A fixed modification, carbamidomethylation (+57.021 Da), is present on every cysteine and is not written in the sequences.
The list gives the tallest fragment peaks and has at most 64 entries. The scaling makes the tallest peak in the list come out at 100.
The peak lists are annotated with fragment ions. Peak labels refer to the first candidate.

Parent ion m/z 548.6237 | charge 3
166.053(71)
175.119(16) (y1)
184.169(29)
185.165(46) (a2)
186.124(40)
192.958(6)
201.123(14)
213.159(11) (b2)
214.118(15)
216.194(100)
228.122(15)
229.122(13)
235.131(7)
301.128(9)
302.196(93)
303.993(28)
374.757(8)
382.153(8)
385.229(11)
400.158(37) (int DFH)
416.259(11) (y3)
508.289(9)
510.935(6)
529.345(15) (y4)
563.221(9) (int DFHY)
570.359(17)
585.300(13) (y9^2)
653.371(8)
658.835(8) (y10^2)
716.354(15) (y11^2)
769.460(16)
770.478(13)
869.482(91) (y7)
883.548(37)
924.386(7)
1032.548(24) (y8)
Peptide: VIDFHYPNELLQR [very strong]
Calculated mass: 1642.8467 Da
Mass error: +1.5 ppm
Explained intensity: 34%

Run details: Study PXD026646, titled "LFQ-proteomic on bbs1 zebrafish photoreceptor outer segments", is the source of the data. The sample was obtained from Danio rerio. Conditions of this sample: material: photoreceptor outer segments (retina); genotype: bbs1 knockout; time: adult, 5 months; extract: sucrose gradient enriched outer segments. Proteins were cut into peptides with trypsin. Acquisition: HCD on Q Exactive HF.